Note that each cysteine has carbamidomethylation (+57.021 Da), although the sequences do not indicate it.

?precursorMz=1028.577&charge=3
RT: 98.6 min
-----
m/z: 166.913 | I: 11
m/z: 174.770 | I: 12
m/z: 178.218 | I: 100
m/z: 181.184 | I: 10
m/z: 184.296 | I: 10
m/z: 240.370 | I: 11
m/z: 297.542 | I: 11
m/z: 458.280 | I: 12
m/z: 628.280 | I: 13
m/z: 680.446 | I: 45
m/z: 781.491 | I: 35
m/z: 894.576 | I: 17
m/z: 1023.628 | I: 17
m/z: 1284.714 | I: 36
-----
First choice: VTLATLK(gg)M(ox)SVQPTVSLGGFEITPPVVLR, probability 60%; or something else, probability 40%
Peaks accounted for:
y6	680.446
y7	781.491
y8	894.576
y9	1023.628

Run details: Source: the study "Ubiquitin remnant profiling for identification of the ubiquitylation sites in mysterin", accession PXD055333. Sample origin: Homo sapiens. Experimental condition: strain: HEK293T; material: cells; genotype: mysterin ATPase mutant (K2426A/K2775A) overexpression; extract: K-ε-GG ubiquitin remnant peptide enrichment. The proteins were cleaved with trypsin. Fragmentation: HCD; instrument: Orbitrap Fusion Lumos.